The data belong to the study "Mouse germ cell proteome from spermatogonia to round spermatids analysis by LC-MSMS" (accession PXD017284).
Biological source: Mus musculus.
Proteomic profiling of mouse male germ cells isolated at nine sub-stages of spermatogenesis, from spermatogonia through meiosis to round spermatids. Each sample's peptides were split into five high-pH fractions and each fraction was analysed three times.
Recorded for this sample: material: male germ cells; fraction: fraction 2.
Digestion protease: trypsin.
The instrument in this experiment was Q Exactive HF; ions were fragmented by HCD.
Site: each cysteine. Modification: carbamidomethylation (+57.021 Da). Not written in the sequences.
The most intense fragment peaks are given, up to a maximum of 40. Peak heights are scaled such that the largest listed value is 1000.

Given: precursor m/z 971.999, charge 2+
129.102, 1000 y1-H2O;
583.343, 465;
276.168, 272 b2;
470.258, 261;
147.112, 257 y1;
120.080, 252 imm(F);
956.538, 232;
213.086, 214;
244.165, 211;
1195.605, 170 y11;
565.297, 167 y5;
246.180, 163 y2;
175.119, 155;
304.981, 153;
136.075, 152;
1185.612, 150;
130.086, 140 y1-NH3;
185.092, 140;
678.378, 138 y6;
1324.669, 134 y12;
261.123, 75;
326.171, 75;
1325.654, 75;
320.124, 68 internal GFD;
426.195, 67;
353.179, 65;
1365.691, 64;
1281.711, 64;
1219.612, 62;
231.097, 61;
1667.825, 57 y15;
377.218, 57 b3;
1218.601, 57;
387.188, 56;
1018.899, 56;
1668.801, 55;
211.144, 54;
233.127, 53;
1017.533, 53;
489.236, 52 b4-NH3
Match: FKTELESTSEIIGFDVK
Match confidence: 99%
Other possibilities: -
Modified residues: none
Theoretical neutral mass: 1941.9935 Da
Bond coverage: 8 of 16
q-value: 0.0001
Protein: M-phase phosphoprotein 8 (Mphosph8, Q3TYA6)
Taxon: Mus musculus
Precursor neutral mass: 1941.983 Da
Residues the ladder does not order: F1-K2, E4-L5, S7-I11, G13-D15